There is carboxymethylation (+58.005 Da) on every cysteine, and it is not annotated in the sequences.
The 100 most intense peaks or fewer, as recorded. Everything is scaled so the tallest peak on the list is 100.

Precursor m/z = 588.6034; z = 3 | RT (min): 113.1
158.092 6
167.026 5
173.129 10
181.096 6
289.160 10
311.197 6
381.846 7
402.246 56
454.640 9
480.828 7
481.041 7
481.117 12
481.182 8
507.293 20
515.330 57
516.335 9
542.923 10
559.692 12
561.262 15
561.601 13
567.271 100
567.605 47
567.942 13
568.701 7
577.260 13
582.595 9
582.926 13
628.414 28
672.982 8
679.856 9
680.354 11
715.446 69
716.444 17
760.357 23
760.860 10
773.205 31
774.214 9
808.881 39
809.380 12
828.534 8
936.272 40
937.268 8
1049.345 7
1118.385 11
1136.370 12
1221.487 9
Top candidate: M[Oxidation]PCTEDYLSLILNR plus a sodium ion in place of a proton (+21.982 Da), site not determined - 85%
Taxon: Bos taurus
Observed mass: 1762.788 Da
Peak assignments:
  158.09 y1-NH3
  181.10 b2-CH4SO
  289.16 y2
  402.25 y3
  515.33 y4
  516.34 y4 iso1
  567.27 p-CH4SO+++
  567.61 p-CH4SO+++ iso1
  567.94 p-CH4SO+++ iso2
  582.60 p-H2O+++
  582.93 p-NH3+++
  628.41 y5
  679.86 y11++
  680.35 y11++ iso1
  715.45 y6
  716.44 y6 iso1
  760.36 y12++
  760.86 y12++ iso1
  773.21 b6
  774.21 b6 iso1
  808.88 y13++
  809.38 y13++ iso1
  828.53 y7
  936.27 b7
  937.27 b7 iso1
  1049.35 b8
  1118.39 b9-H2O

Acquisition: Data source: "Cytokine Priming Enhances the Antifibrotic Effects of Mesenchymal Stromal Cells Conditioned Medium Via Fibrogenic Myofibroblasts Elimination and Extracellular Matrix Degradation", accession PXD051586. Material from Homo sapiens was analysed. Recorded for this sample: strain: adipose-derived mesenchymal stromal cells; material: conditioned medium; treatment: none (resting); extract: proteins retained on 3 kDa filter. The sample was digested using trypsin. Instrument: Orbitrap Fusion.